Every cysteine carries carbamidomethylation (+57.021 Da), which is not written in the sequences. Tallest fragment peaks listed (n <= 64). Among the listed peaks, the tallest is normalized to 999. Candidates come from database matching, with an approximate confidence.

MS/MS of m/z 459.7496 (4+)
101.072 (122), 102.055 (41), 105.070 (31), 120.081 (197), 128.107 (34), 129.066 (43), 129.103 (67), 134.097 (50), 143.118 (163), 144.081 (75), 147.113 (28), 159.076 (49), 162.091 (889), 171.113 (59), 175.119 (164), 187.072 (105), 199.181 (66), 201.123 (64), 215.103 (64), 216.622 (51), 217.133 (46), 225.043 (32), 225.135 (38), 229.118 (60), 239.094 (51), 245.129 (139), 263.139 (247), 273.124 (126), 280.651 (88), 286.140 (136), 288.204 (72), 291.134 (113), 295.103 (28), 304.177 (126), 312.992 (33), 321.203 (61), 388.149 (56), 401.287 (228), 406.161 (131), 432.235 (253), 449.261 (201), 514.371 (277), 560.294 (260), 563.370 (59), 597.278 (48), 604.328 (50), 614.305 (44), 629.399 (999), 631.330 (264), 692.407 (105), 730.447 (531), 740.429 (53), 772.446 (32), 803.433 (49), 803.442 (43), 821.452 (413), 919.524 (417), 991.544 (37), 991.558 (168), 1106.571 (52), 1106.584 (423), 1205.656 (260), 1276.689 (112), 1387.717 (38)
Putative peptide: RFQQAVDAVEEFLRK (prob. 99%)
Modifications: none
Formula: C82H130N24O24
Mass error: +0.2 ppm
Matched intensity: 38%
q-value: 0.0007
Stretches of unproven order: R1-F2, A8-V9, F12-R14
Peak labels: 101.072 [Q immonium], 102.055 [E immonium], 120.081 [F immonium], 129.103 [y1-H2O], 144.081 [b2-NH3++], 147.113 [y1], 216.622 [b3++], 280.651 [b4++], 286.140 [int. AVD], 304.177 [b2], 388.149 [int. EEF-H2O], 406.161 [int. EEF], 432.235 [b3], 560.294 [b4], 563.370 [y4], 614.305 [b5-NH3], 631.330 [b5], 692.407 [y5], 803.442 [y6-H2O], 821.452 [y6], 991.558 [y8], 1106.584 [y9], 1205.656 [y10], 1276.689 [y11], 1387.717 [y12-NH3]

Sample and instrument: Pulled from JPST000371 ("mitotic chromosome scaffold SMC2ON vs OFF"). Species of origin: Gallus gallus. Sample details: material: mitotic chromosome scaffold; silac mix: SMC2 on versus SMC2 off. Digestion protease: trypsin. The experiment used LTQ Orbitrap Velos as its mass spectrometer.